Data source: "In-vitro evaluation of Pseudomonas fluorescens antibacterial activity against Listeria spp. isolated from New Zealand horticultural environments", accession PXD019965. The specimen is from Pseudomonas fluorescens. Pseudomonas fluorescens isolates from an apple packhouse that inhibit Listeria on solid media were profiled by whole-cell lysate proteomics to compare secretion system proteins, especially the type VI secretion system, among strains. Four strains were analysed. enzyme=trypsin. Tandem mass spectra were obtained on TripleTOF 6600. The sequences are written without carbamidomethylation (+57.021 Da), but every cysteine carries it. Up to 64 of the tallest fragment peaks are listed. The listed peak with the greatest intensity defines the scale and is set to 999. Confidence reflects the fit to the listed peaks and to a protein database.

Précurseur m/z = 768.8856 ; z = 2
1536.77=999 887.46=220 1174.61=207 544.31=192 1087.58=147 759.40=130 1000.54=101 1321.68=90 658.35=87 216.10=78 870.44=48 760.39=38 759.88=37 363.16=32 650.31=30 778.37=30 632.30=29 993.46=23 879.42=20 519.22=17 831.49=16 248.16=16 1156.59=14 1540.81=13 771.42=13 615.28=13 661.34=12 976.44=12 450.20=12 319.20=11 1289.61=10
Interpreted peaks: y2 (248.16), y3 (319.20), y5 (544.31), y6 (658.35), y7 (759.40), y8 (887.46), y9 (1000.54), y10 (1087.58), y11 (1174.61), y12 (1321.68), y12^2 (661.34), b2 (216.10), b3 (363.16), b4 (450.20), b6 (650.31), b7 (778.37), b8 (879.42), b9 (993.46), b12 (1289.61), y8-17 (870.44), y11-18 (1156.59), b5-18 (519.22), b6-18 (632.30), b9-17 (976.44), p-18^2 (759.88), p (1536.77)
Sequences that fit:
1. TNFSSLQTNPQATK, 99%
Elemental formula: C65H105N19O24 | Mass error: -0.9 ppm | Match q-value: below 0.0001 | Residues the ladder does not order: T1-N2, P10-Q11, T13-K14